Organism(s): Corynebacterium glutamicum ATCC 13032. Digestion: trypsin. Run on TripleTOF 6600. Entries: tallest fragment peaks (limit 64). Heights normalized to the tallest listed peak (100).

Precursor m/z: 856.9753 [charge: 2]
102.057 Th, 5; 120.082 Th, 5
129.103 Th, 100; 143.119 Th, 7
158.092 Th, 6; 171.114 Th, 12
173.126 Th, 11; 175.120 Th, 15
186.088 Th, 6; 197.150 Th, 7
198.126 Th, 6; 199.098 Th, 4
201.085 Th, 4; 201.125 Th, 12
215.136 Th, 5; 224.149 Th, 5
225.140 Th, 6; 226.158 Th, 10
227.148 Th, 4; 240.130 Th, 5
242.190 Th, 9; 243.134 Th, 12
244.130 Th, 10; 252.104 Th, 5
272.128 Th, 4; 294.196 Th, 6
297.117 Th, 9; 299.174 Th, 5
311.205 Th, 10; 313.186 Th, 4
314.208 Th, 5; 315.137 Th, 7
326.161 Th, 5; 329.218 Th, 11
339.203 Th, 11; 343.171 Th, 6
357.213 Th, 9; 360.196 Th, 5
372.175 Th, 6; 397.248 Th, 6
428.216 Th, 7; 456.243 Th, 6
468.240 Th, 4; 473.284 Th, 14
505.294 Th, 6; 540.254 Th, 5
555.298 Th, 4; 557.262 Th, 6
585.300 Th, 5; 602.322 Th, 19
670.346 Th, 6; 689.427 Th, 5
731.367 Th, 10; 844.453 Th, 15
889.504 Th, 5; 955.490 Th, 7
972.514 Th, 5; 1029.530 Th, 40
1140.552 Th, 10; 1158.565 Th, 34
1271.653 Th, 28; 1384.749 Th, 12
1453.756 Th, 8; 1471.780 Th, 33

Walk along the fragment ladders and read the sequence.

Precursor at m/z 856.9753 and 2+, hence neutral mass 1711.936 Da.

From the C-terminus, the y series, with water plus one proton (19.018) as its origin:
y1 175.120: +156.102 = R
y3 360.196: +185.076 = a gap that may be A + N, or G + Q (this step gives no order)
y4 473.284: +113.088 = L/I
y5 602.322: +129.038 = E
y6 731.367: +129.045 = E
y7 844.453: +113.086 = L/I
y8 972.514: +128.061 = Q
y9 1029.530: +57.016 = G
y10 1158.565: +129.035 = E
y11 1271.653: +113.088 = L/I
y12 1384.749: +113.096 = L/I
y13 1471.780: +87.031 = S
From the last y ion to the whole peptide (MH+): 241.16 = a gap that may be K + L/I (this step gives no order)

Starting from a proton (1.007), the b series reads from the N-terminus:
b2 242.190: +241.183 = a gap that may be K + L/I (this step gives no order)
b3 329.218: +87.028 = S

Together the steps give [241.183]SLLEGQLEEL[185.076]R, with each open stretch written as its mass. L stands for leucine or isoleucine, which have the same mass.

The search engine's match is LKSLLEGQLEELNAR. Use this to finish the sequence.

- LK: calculated 241.179, observed 241.183
- NA: calculated 185.080, observed 185.076
Its calculated mass is 1711.947 Da, and the precursor gives 1711.936.

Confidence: almost certain
Peak identities: 102.057 = Imm-E, 158.092 = y(1)-NH3, 175.120 = y(1), 186.088 = int GQ, 201.125 = int SL, 242.190 = b(2), 243.134 = int LE, 311.205 = b(3)-H2O, 314.208 = int SLL, 329.218 = b(3), 343.171 = y(3)-NH3, 360.196 = y(3), 372.175 = int LEE, 428.216 = int LEGQ, 473.284 = y(4), 585.300 = y(5)-NH3, 602.322 = y(5), 731.367 = y(6), 844.453 = y(7), 955.490 = y(8)-NH3, 972.514 = y(8), 1029.530 = y(9), 1140.552 = y(10)-H2O, 1158.565 = y(10), 1271.653 = y(11), 1384.749 = y(12), 1453.756 = y(13)-H2O, 1471.780 = y(13)